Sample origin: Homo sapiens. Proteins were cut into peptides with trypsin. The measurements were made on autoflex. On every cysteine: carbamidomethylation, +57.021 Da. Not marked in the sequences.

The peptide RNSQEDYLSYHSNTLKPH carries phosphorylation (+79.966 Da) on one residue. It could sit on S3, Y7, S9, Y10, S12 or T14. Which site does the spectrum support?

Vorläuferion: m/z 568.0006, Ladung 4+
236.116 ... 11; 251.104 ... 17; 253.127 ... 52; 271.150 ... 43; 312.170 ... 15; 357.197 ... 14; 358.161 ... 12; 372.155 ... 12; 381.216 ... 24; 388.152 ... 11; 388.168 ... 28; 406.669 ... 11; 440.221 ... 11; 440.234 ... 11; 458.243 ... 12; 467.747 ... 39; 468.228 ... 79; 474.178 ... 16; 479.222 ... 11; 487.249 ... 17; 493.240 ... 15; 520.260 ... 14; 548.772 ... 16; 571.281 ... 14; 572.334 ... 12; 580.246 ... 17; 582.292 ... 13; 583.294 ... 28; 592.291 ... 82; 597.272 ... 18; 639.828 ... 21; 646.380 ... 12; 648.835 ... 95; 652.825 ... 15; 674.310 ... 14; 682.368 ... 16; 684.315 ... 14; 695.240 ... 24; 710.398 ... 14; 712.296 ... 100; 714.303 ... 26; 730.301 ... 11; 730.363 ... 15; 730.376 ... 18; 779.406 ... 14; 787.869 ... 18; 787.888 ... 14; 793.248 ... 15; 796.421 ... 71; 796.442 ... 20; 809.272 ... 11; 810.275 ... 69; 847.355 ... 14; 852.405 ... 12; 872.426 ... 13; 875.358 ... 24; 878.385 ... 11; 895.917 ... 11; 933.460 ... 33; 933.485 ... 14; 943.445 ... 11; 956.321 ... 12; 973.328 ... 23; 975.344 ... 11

Supporting ion data: b5 at 695.240, y12²⁺ at 730.376 and b6 at 810.275. Fit: S3, not Y7. What is seen for y10²⁺ at 592.291, y11²⁺ at 648.835 and b6 at 810.275 fits S3 and does not fit S9. For y10²⁺ at 592.291, y11²⁺ at 648.835 and b6 at 810.275, S3 gives a match and placement on Y10 gives none. The modification is on S3: RNS(ph)QEDYLSYHSNTLKPH.

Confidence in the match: 99%
Assigned peaks:
253.127: y2
271.150: b2
381.216: y3
458.243: y8-H2O²⁺
468.228: b4-H3PO4
487.249: y12³⁺
548.772: y9²⁺
583.294: y10-H2O²⁺
592.291: y10²⁺
597.272: b5-H3PO4
639.828: y11-H2O²⁺
648.835: y11²⁺
695.240: b5
712.296: b6-H3PO4
730.376: y12²⁺
779.406: y7-NH3
787.888: y13²⁺
793.248: b6-NH3
796.421: y7
810.275: b6
852.405: y14²⁺
875.358: b7-H3PO4
895.917: b15-H3PO4²⁺
933.485: y8
956.321: b7-NH3
973.328: b7